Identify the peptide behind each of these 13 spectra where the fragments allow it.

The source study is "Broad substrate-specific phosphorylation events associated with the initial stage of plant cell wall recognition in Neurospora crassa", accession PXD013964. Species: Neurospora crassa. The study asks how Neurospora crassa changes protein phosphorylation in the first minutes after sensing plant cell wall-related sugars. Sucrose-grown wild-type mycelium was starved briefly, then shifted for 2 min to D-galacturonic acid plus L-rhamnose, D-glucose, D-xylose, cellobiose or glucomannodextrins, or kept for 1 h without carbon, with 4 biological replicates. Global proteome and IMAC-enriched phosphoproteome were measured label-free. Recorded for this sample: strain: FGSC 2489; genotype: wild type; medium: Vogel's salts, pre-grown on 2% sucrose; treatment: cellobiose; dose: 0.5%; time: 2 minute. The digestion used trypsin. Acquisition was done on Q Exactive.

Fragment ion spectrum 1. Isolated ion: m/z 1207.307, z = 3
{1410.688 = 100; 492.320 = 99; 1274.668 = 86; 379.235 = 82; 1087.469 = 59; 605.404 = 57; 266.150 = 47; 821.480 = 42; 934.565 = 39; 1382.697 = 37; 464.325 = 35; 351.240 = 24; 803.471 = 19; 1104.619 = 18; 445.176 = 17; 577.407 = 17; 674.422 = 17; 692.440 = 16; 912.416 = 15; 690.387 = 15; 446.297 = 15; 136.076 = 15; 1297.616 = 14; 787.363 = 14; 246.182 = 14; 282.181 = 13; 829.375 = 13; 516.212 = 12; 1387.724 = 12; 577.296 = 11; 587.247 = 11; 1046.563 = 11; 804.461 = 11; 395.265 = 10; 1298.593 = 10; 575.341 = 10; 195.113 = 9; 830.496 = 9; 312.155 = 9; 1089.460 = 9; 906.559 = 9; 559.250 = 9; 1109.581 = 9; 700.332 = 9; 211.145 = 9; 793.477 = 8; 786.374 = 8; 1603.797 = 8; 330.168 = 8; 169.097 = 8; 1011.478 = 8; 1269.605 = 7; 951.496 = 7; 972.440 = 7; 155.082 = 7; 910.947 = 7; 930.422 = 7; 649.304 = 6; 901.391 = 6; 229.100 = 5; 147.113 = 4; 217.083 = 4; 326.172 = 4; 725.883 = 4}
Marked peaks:
147.113 → y1
246.182 → y2
446.297 → y4
575.341 → y5
830.496 → y8
1046.563 → y10
1274.668 → y12
1104.619 → y21++
559.250 → b5
787.363 → b7
972.440 → b9
1087.469 → b10
1297.616 → b12
649.304 → b12++
1410.688 → b13
951.496 → b18++
1269.605 → a12
1382.697 → a13
266.150 → int PPA
282.181 → int PAL
312.155 → int ISE-H2O
326.172 → int DPL
330.168 → int ISE
379.235 → int IPPA
395.265 → int PALL
445.176 → int PMTD
492.320 → int PPALL
516.212 → int PMTDA
587.247 → int PMTDAA
605.404 → int PPALLI
Peptide: ADDTRVEGQDPLIPPALLISEIPMTDAALETVVK picked at isotope +2 (prob. 0.90)
PTMs: none
Calculated mass: 3616.8910 Da
Matched intensity: 64%
Bond coverage: 14 of 33
Protein: Phospho-2-dehydro-3-deoxyheptonate aldolase (aro-6, Q7S715)
Residues whose order the peaks leave open: A1-R5, V6-E7, G8-Q9, P11-L12, P14-L18, I19-I22, P23-M24, T25-D26, A27-L29, T31-V32

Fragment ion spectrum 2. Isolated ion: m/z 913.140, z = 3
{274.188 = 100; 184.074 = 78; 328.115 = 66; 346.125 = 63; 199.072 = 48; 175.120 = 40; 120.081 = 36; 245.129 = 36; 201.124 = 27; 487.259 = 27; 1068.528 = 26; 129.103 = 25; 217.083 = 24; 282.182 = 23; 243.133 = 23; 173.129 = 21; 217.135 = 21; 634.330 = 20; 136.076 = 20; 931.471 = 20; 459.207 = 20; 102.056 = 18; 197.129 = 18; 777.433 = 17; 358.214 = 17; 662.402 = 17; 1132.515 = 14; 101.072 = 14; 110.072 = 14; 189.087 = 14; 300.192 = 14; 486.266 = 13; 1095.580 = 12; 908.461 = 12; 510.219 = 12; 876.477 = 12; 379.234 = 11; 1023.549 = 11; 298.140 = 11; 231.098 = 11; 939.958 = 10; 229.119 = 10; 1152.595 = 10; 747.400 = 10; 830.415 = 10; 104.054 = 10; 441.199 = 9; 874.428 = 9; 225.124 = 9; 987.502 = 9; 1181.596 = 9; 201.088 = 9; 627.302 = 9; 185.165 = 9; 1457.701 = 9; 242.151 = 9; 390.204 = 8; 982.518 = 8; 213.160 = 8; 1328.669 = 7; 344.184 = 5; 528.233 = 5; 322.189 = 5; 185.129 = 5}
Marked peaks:
175.120 → y1
274.188 → y2
486.266 → y4
1132.515 → y9
939.958 → y15++
217.083 → b2
346.125 → b3
459.207 → b4
830.415 → y7-CH4SO
1068.528 → y9-CH4SO
1328.669 → y11-CH4SO
199.072 → b2-H2O
328.115 → b3-H2O
441.199 → b4-H2O
627.302 → b6-H2O
189.087 → a2
282.182 → int LVS-H2O
300.192 → int LVS
344.184 → int TEL
358.214 → int PFL
390.204 → int FLE
102.056 → imm E
104.054 → imm M
110.072 → imm H
120.081 → imm F
Peptide: DTELVSLVPFLEFIHTM(+15.99)NFPDVR picked at isotope +2 (prob. 0.90)
PTMs: oxidation on M17
Calculated mass: 2734.3676 Da
Matched intensity: 50%
Bond coverage: 8 of 22
Protein: Mitochondrial import inner membrane translocase subunit tim50 (tim50, Q874C1)
Residues whose order the peaks leave open: D1-T2, V5-V8, P9-I14, H15-F19, P20-D21

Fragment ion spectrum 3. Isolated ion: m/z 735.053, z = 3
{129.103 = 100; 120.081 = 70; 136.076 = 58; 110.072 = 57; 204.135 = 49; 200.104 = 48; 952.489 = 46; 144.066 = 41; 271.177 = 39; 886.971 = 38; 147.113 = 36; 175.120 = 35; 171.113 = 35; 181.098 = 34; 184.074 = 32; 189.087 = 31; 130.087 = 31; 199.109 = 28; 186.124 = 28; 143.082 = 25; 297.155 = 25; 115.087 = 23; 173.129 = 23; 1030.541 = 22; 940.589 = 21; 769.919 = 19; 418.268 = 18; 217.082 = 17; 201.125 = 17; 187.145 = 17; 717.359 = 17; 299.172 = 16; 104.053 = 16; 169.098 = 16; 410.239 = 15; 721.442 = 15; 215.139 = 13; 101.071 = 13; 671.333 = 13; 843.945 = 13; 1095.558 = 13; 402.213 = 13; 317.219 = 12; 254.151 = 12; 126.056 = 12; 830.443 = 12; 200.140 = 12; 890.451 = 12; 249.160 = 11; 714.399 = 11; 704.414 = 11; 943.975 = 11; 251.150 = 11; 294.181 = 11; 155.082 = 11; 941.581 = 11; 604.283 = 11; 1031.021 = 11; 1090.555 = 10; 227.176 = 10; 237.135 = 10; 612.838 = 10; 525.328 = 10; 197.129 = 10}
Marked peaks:
175.120 → y1
525.328 → y4
721.442 → y6
612.838 → y11++
769.919 → y14++
886.971 → y16++
952.489 → y17++
1030.541 → y19++
143.082 → b2
200.104 → b3
299.172 → b4
704.414 → y6-NH3
943.975 → y17-NH3++
115.087 → a2
271.177 → a4
294.181 → int PVP
104.053 → imm M
120.081 → imm F
Peptide: AAGVMSFSNILSSSEPVPRPR picked at isotope +1 (prob. 0.90)
PTMs: none
Calculated mass: 2201.1263 Da
Matched intensity: 32%
Bond coverage: 9 of 20
Protein: Chromatin-remodeling ATPase INO80 (crf2-1, Q872I5)
Residues whose order the peaks leave open: S6-F7, S8-I10, L11-E15, P16-V17, P18-P20

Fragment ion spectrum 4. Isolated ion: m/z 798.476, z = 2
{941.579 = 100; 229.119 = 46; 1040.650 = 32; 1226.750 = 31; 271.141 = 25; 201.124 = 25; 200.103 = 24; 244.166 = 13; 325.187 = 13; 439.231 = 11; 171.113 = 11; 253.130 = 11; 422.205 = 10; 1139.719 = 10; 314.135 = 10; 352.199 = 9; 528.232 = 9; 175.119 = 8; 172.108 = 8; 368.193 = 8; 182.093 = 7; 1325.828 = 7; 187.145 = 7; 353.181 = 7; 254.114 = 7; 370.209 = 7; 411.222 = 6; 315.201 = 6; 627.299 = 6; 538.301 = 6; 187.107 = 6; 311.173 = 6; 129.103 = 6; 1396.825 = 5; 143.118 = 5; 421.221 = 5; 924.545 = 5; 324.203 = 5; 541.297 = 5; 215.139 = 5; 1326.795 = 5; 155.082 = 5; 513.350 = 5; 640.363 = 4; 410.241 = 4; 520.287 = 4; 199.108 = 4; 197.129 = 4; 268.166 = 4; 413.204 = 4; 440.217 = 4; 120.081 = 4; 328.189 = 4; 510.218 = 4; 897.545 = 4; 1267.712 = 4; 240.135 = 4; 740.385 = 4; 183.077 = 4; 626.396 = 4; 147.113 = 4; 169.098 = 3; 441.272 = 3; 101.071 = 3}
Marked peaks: no ion series assigned
Peptide: no peptide assigned

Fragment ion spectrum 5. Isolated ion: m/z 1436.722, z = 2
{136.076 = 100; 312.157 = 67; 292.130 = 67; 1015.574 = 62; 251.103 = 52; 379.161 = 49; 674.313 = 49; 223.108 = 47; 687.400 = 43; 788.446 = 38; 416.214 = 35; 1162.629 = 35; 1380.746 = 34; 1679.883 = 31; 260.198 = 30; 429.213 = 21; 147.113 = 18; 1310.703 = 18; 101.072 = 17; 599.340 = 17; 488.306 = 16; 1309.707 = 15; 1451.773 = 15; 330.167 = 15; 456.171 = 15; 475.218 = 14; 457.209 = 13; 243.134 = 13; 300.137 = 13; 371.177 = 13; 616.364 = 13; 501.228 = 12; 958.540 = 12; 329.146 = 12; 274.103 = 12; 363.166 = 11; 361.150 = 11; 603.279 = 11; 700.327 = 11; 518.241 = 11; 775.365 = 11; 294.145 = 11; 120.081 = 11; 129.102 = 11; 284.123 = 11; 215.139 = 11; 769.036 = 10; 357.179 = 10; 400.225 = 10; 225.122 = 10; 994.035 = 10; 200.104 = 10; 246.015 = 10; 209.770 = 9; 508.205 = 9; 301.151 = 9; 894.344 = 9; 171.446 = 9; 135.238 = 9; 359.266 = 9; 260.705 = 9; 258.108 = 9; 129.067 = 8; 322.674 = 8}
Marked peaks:
147.113 → y1
260.198 → y2
359.266 → y3
488.306 → y4
616.364 → y5
687.400 → y6
788.446 → y7
958.540 → y9
1015.574 → y10
1162.629 → y11
1309.707 → y12
1380.746 → y13
1451.773 → y14
1679.883 → y16
243.134 → b2
330.167 → b3
129.102 → y1-H2O
599.340 → y5-NH3
225.122 → b2-H2O
312.157 → b3-H2O
475.218 → b4-H2O
603.279 → b5-H2O
674.313 → b6-H2O
775.365 → b7-H2O
215.139 → a2
200.104 → int QA
223.108 → int SY-CO
251.103 → int SY
258.108 → int QE
274.103 → int TGD
292.130 → int YQ
300.137 → int PMA
301.151 → int QAT
329.146 → int AQE
361.150 → int SYQ-H2O
363.166 → int YQA
379.161 → int SYQ
518.241 → int PMAAF
101.072 → imm Q
120.081 → imm F
136.076 → imm Y
1310.703 → y12 iso1
Peptide: ELSYQATGDLNPMAAFFGGLTAQEVLK picked at isotope +1 (prob. 0.95)
PTMs: none
Calculated mass: 2870.4160 Da
Matched intensity: 80%
Bond coverage: 16 of 26
Protein: Ubiquitin-activating enzyme E1 1 (NCU04370, Q7RWR0)
Residues whose order the peaks leave open: E1-L2, Y4-N11, P12-M13, G19-L20

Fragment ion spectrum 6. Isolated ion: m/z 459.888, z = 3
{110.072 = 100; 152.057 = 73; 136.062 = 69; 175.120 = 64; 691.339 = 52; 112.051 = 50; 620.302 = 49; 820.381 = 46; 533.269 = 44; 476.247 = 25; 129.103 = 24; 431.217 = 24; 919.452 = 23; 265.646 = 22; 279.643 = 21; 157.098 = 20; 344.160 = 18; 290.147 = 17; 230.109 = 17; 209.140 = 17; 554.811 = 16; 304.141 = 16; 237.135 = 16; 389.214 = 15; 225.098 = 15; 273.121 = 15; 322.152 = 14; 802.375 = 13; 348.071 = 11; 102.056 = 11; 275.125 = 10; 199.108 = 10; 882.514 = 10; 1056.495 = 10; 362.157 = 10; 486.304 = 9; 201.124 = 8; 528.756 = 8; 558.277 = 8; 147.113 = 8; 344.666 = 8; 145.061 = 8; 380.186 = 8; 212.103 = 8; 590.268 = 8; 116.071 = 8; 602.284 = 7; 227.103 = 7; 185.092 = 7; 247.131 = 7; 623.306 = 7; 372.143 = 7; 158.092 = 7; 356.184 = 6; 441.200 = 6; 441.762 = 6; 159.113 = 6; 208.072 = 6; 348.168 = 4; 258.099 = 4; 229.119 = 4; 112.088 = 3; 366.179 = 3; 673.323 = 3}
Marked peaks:
175.120 → y1
290.147 → y2
389.214 → y3
476.247 → y4
533.269 → y5
620.302 → y6
691.339 → y7
820.381 → y8
919.452 → y9
1056.495 → y10
528.756 → y10++
185.092 → b2
322.152 → b3
230.109 → b4++
558.277 → b5
279.643 → b5++
344.160 → b6++
158.092 → y1-NH3
273.121 → y2-NH3
673.323 → y7-H2O
802.375 → y8-H2O
304.141 → b3-H2O
441.200 → b4-H2O
157.098 → a2
145.061 → int SG
201.124 → int VE-CO
209.140 → int HV-CO
225.098 → int SH
229.119 → int VE
237.135 → int HV
247.131 → int HH-CO
275.125 → int HH
348.168 → int HVE-H2O
362.157 → int SHH
366.179 → int HVE
102.056 → imm E
110.072 → imm H
112.088 → imm R-NH3
Peptide: PSHHVEASGSVDR (prob. 0.99)
PTMs: none
Calculated mass: 1376.6433 Da
Matched intensity: 64%
Bond coverage: 11 of 12
Protein: 40S ribosomal protein S19 (NCU07826, Q7SBD8)
Residues whose order the peaks leave open: P1-S2

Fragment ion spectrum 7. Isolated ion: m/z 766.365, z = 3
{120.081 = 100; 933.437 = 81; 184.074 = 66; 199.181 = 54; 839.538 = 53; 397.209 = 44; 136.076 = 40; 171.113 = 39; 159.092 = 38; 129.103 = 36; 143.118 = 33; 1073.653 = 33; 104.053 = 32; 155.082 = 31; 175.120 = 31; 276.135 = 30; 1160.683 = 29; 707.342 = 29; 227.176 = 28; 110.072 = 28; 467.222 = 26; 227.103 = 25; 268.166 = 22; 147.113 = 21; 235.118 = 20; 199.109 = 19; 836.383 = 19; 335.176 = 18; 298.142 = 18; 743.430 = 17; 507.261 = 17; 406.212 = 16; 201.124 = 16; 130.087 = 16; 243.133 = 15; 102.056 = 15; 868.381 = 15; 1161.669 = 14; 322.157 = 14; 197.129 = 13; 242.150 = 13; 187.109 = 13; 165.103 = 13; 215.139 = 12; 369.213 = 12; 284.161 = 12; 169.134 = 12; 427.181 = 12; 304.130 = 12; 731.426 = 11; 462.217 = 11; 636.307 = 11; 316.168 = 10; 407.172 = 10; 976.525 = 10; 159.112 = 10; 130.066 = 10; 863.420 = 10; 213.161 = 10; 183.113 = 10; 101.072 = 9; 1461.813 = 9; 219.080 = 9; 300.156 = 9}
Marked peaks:
147.113 → y1
335.176 → y3
406.212 → y4
507.261 → y5
636.307 → y6
707.342 → y7
836.383 → y8
933.437 → y9
467.222 → y9++
276.135 → b2
462.217 → b3
868.381 → b6
129.103 → y1-H2O
130.087 → y1-NH3
268.166 → int PGL
298.142 → int PEA
300.156 → int GLE
397.209 → int PGLE
407.172 → int WYG
427.181 → int PEAE
101.072 → imm Q
102.056 → imm E
104.053 → imm M
120.081 → imm F
136.076 → imm Y
159.092 → imm W
Peptide: FQWYGWPGLEVPEAETAGMK picked at isotope +1 (prob. 0.99)
PTMs: none
Calculated mass: 2295.0670 Da
Matched intensity: 47%
Bond coverage: 11 of 19
Protein: Trehalose-6-phosphate synthase (NCU09715, Q7S2R1)
Residues whose order the peaks leave open: F1-Q2, Y4-W6, P7-V11, G18-M19

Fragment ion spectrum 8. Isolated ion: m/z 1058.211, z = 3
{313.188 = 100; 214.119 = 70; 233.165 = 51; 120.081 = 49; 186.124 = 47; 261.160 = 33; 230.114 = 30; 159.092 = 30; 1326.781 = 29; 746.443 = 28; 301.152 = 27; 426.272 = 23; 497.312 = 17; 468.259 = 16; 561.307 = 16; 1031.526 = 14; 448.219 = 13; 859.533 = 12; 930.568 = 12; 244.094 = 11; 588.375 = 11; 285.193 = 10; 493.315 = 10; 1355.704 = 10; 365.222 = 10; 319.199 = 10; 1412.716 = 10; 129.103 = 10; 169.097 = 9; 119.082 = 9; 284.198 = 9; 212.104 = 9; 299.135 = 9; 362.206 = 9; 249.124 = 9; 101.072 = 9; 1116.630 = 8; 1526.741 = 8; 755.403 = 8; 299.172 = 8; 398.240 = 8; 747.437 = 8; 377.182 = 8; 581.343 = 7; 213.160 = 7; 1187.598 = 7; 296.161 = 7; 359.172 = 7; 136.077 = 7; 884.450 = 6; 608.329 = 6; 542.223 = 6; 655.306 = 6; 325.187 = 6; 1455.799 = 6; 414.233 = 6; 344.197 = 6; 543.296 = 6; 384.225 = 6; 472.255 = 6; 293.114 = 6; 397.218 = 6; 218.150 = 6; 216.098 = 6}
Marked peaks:
218.150 → y2
365.222 → y3
493.315 → y4
608.329 → y5
755.403 → y6
884.450 → y7
1031.526 → y8
1187.598 → y10
1355.704 → y12
1412.716 → y13
1526.741 → y14
261.160 → b2
362.206 → b3
561.307 → b5
129.103 → y1-H2O
296.161 → y5-NH3++
344.197 → b3-H2O
472.255 → b4-H2O
543.296 → b5-H2O
233.165 → a2
299.172 → int AIN
301.152 → int TQA
313.188 → int QAI
325.187 → int PAGV
359.172 → int FTQ-H2O
377.182 → int FTQ
414.233 → int TQAI
448.219 → int FTQA
101.072 → imm Q
120.081 → imm F
159.092 → imm W
Peptide: LFTQAINESQTILWNGPAGVFEFDKFAK picked at isotope +1 (prob. 0.85); LFTQAINESQTILWN(+0.98)GPAGVFEFDKFAK (prob. 0.05); LFTQAIN(+0.98)ESQTILWNGPAGVFEFDKFAK (prob. 0.05)
PTMs: none
Calculated mass: 3170.6077 Da
Matched intensity: 52%
Bond coverage: 14 of 27
Protein: Phosphoglycerate kinase (pgk-1, P38667)
Residues whose order the peaks leave open: L1-F2, Q4-A5, I6-W14, P17-A18, G19-V20, A27-K28

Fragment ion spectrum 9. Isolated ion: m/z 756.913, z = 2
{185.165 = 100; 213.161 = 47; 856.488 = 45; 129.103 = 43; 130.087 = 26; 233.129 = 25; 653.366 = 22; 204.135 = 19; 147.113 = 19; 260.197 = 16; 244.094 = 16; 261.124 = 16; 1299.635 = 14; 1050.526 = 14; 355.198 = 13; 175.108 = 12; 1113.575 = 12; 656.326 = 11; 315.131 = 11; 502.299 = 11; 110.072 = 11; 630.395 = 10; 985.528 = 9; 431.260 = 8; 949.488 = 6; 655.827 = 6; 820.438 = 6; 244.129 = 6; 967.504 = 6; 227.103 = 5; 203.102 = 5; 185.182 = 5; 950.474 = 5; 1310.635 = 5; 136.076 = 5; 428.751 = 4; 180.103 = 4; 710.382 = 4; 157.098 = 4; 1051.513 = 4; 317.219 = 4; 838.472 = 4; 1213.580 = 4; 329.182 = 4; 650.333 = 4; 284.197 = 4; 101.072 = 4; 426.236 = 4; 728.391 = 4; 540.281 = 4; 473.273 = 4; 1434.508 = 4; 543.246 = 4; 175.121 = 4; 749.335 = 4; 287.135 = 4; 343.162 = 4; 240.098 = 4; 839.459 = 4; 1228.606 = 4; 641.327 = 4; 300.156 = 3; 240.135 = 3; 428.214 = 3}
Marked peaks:
147.113 → y1
204.135 → y2
317.219 → y3
431.260 → y4
502.299 → y5
630.395 → y6
856.488 → y8
428.751 → y8++
985.528 → y9
1113.575 → y11
1228.606 → y12
650.333 → y13++
213.161 → b2
284.197 → b3
656.326 → b7
129.103 → y1-H2O
130.087 → y1-NH3
838.472 → y8-H2O
839.459 → y8-NH3
641.327 → y13-H2O++
185.165 → a2
227.103 → int EP
244.094 → int ADG
300.156 → int IAD
315.131 → int ADGA
329.182 → int EKA
355.198 → int PEK
426.236 → int PEKA
540.281 → int PEKAN
653.366 → int PEKANI
Peptide: VIADGAEPEKANIGK picked at isotope +1 (prob. 0.99)
PTMs: none
Calculated mass: 1510.7991 Da
Matched intensity: 68%
Bond coverage: 11 of 14
Protein: Ribosomal L1 domain-containing protein 1 (NCU11321, A7UWT0)
Residues whose order the peaks leave open: V1-I2, G5-A6, P8-E9

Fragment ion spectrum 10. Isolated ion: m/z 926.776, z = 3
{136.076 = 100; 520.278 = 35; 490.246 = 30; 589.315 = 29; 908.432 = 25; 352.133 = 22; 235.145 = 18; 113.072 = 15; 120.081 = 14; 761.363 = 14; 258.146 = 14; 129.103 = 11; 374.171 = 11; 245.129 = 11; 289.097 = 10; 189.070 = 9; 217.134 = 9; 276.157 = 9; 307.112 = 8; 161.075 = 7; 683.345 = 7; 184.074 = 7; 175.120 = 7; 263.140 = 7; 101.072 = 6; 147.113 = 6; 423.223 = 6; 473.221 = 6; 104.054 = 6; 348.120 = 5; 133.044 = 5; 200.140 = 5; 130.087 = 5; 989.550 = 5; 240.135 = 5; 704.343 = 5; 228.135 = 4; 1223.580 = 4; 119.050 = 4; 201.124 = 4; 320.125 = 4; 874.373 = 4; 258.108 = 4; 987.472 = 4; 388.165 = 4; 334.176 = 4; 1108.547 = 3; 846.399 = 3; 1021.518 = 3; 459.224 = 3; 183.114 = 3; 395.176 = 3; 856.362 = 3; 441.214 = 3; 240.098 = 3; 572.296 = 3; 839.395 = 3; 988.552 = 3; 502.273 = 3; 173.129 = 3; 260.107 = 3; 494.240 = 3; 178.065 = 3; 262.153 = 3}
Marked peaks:
147.113 → y1
276.157 → y2
423.223 → y3
520.278 → y4
683.345 → y5
846.399 → y6
1223.580 → y9
189.070 → b2
352.133 → b3
129.103 → y1-H2O
130.087 → y1-NH3
258.146 → y2-H2O
502.273 → y4-H2O
161.075 → a2
217.134 → int PF-CO
235.145 → int YV-CO
240.098 → int EQ-H2O
245.129 → int PF
258.108 → int EQ
263.140 → int YV
334.176 → int YVA
374.171 → int PFE
459.224 → int PPYT
101.072 → imm Q
104.054 → imm M
120.081 → imm F
136.076 → imm Y
Peptide: GMYVAMEQFFRPPYTIYYPFEK picked at isotope +1 (prob. 0.90)
PTMs: none
Calculated mass: 2776.3070 Da
Matched intensity: 58%
Bond coverage: 9 of 21
Protein: NADH-ubiquinone oxidoreductase 23 kDa subunit, mitochondrial (nuo21.3c, Q12644)
Residues whose order the peaks leave open: G1-M2, V4-P13, Y14-I16

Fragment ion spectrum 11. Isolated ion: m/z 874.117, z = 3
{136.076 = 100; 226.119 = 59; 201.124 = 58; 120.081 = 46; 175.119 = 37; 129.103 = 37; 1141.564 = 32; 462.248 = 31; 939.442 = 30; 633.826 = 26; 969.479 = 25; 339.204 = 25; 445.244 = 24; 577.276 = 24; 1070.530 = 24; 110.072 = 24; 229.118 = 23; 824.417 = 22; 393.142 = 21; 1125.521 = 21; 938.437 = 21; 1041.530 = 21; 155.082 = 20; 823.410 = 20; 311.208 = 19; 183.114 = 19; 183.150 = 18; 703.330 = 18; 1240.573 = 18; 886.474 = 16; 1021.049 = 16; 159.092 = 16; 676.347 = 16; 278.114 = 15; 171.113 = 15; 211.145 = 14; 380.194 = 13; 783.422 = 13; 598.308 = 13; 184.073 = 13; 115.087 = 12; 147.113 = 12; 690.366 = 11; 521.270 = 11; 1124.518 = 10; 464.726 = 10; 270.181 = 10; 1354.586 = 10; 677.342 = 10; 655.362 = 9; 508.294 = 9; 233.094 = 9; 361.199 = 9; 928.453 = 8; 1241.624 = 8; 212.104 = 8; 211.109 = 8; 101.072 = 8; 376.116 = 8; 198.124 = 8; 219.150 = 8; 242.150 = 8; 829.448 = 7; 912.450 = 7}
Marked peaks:
175.119 → y1
508.294 → y4
655.362 → y5
783.422 → y6
912.450 → y7
969.479 → y8
1070.530 → y9
1141.564 → y10
380.194 → b3
703.330 → b5
928.453 → b7
464.726 → b7++
1041.530 → b8
521.270 → b8++
598.308 → b10++
633.826 → b11++
690.366 → b12++
226.119 → int PGA
242.150 → int GAL
339.204 → int PQI
101.072 → imm Q
110.072 → imm H
120.081 → imm F
159.092 → imm W
Peptide: ELHWHPQIPGALVATGEQFSVFR picked at isotope +1 (prob. 0.99)
PTMs: none
Calculated mass: 2618.3394 Da
Matched intensity: 38%
Bond coverage: 15 of 22
Protein: Glutamate-rich WD repeat-containing protein 1 (NCU09521, Q7S1P4)
Residues whose order the peaks leave open: E1-H3, W4-H5, P6-Q7, P9-G10, S20-F22

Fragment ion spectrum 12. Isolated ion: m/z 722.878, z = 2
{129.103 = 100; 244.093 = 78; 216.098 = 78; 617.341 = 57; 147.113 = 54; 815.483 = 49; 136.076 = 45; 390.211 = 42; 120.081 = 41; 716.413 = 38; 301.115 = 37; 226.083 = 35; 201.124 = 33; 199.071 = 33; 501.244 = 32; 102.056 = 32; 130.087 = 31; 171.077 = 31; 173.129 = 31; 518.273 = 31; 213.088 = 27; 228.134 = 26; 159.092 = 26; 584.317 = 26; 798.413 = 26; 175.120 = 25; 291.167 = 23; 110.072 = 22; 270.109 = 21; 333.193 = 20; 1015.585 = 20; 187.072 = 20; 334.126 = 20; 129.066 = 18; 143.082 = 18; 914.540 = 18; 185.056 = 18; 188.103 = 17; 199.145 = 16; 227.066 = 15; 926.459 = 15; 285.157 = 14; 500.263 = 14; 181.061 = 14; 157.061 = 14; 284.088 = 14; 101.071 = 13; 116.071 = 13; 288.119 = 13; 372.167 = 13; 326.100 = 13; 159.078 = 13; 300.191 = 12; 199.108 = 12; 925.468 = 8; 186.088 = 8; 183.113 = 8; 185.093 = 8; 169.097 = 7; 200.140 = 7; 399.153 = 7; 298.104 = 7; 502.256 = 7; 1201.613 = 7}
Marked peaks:
147.113 → y1
333.193 → y2
390.211 → y3
518.273 → y4
617.341 → y5
716.413 → y6
815.483 → y7
914.540 → y8
244.093 → b2
301.115 → b3
129.103 → y1-H2O
130.087 → y1-NH3
500.263 → y4-H2O
501.244 → y4-NH3
226.083 → b2-H2O
227.066 → b2-NH3
284.088 → b3-NH3
216.098 → a2
159.078 → int EG-CO
173.129 → int TV-CO
183.113 → int TV-H2O
186.088 → int QG
187.072 → int EG
199.145 → int VV
200.140 → int VQ-CO
201.124 → int TV
228.134 → int VQ
270.109 → int GET-H2O
285.157 → int VQG
288.119 → int GET
300.191 → int TVV
372.167 → int QGW
101.071 → imm Q
102.056 → imm E
159.092 → imm W
Peptide: NEGETVVVVQGWK (prob. 0.99)
PTMs: none
Calculated mass: 1443.7358 Da
Matched intensity: 66%
Bond coverage: 10 of 12
Protein: Pyruvate kinase (ace-8, Q7RVA8)
Residues whose order the peaks leave open: N1-E2, E4-T5

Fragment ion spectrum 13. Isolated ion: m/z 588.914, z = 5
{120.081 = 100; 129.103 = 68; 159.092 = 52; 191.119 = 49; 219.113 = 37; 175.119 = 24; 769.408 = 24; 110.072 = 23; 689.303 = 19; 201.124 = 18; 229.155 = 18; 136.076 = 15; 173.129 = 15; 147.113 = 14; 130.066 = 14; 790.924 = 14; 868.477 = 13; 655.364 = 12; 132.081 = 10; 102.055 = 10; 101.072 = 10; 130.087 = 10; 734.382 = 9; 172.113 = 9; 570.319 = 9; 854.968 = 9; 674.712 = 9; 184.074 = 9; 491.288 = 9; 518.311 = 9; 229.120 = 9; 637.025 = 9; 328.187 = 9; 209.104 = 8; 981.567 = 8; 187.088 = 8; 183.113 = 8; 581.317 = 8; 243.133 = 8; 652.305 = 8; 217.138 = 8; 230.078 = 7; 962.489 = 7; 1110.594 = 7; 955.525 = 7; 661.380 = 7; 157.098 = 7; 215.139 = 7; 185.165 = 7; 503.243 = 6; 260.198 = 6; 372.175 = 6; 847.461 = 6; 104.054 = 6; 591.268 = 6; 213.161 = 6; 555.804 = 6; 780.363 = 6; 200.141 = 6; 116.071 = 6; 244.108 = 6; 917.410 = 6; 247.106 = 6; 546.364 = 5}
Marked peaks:
175.119 → y1
518.311 → y4
655.364 → y5
328.187 → y5++
769.408 → y6
868.477 → y7
981.567 → y8
491.288 → y8++
1110.594 → y9
555.804 → y9++
734.382 → y12++
790.924 → y13++
854.968 → y14++
570.319 → y14+++
637.025 → y16+++
674.712 → y17+++
219.113 → b2
191.119 → a2
129.103 → int VG-CO
157.098 → int VG
173.129 → int LS-CO
183.113 → int LS-H2O
185.165 → int LV-CO
201.124 → int LS
213.161 → int LV
215.139 → int LE-CO
229.120 → int EV
230.078 → int GGD
243.133 → int LE
244.108 → int GW
372.175 → int LEE
101.072 → imm Q
102.055 → imm E
110.072 → imm H
120.081 → imm F
159.092 → imm W
Peptide: AFVGGDQGWLSLKLEEVELVNHNTKR picked at isotope +1 (prob. 0.98)
PTMs: none
Calculated mass: 2938.5301 Da
Matched intensity: 72%
Bond coverage: 13 of 25
Protein: NADH-cytochrome b5 reductase 2 (mcr-1, Q7SFY2)
Residues whose order the peaks leave open: A1-F2, V3-W9, S11-L12, E15-V17, N23-K25